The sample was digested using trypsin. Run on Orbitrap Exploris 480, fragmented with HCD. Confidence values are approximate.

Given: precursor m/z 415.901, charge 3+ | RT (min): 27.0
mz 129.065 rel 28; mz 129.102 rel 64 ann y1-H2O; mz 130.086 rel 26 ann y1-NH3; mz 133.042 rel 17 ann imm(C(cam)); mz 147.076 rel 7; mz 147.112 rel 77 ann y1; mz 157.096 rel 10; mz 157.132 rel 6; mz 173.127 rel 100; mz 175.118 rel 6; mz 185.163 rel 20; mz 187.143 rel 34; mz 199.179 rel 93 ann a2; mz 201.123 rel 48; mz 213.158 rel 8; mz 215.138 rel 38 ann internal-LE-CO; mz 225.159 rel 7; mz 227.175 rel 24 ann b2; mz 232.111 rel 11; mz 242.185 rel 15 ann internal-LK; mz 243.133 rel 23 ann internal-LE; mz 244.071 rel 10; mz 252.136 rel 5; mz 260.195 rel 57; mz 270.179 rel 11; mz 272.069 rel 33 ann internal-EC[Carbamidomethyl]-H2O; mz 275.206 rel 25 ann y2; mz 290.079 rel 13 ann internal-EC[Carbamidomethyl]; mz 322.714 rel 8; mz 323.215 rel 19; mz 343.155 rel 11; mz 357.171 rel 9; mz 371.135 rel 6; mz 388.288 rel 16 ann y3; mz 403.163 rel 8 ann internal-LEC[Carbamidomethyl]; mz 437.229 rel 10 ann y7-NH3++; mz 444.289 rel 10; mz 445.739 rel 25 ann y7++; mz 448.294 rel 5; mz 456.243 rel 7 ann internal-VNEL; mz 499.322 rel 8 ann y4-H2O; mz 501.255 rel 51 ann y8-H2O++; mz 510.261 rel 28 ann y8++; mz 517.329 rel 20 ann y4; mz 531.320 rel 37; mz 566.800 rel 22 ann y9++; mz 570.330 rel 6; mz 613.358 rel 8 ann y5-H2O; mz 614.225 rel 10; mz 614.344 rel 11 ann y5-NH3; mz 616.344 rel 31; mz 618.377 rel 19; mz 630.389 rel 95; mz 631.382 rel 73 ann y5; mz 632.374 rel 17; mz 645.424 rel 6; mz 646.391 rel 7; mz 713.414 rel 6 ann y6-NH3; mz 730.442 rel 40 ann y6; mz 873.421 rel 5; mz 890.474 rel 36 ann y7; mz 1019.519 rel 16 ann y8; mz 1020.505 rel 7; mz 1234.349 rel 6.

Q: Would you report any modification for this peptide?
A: Yes, this peptide carries carbamidomethylation on C4.

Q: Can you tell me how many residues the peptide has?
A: The peptide has 10 residues.

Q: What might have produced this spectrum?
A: LLEC[Carbamidomethyl]VNELKK
Probability correct: 99%
Other possibilities: none

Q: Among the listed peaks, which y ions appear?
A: y1, y2, y3, y4, y5, y6, y7, y8 and y9.

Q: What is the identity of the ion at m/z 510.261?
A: That's y8++ at m/z 510.261, in other words the last 8 residues (ECVNELKK), charge 2+.

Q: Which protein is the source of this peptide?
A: Structural maintenance of chromosomes protein 3 (smc-3, B2FDA8), residues 1029 to 1038.